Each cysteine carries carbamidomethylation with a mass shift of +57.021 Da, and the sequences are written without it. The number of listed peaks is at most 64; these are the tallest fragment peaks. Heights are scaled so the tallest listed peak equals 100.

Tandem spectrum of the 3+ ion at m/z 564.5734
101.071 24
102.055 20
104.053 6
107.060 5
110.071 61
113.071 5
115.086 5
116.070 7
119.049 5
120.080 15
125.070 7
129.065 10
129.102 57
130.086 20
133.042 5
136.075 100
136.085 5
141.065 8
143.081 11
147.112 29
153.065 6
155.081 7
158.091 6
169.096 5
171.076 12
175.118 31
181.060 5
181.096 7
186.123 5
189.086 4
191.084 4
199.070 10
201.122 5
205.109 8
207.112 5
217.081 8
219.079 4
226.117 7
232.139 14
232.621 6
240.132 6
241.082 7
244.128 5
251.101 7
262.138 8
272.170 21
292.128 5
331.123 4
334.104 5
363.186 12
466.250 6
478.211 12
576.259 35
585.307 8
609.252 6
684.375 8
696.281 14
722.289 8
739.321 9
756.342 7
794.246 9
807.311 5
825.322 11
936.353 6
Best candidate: KGSSTDYQESMDTDK
Probability correct: 99%
Modified residues: none; Explained intensity: 51%; Cleavages seen: 10 of 14; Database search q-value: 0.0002; Protein match: Basic helix-loop-helix ARNT-like protein 1 (BMAL1, O00327); Protein positions: 40-54; Protein's organism: Homo sapiens; Precursor neutral mass: 1690.698 Da; Order taken from the database: K1-G2, S3-D6
Marked peaks: 101.071 immonium Q, 102.055 immonium E, 104.053 immonium M, 129.102 y1-H2O, 130.086 y1-NH3, 136.075 immonium Y, 147.112 y1, 169.096 b2-NH3, 186.123 b2, 244.128 y2-H2O, 262.138 y2, 334.104 internal SMD, 363.186 y3, 478.211 y4, 576.259 b6, 609.252 y5, 696.281 y6, 722.289 b7-NH3, 739.321 b7, 807.311 y7-H2O, 825.322 y7, 936.353 y8-NH3

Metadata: The origin of the sample is Homo sapiens. Enzyme: trypsin. Instrument = Q Exactive; fragmentation = HCD.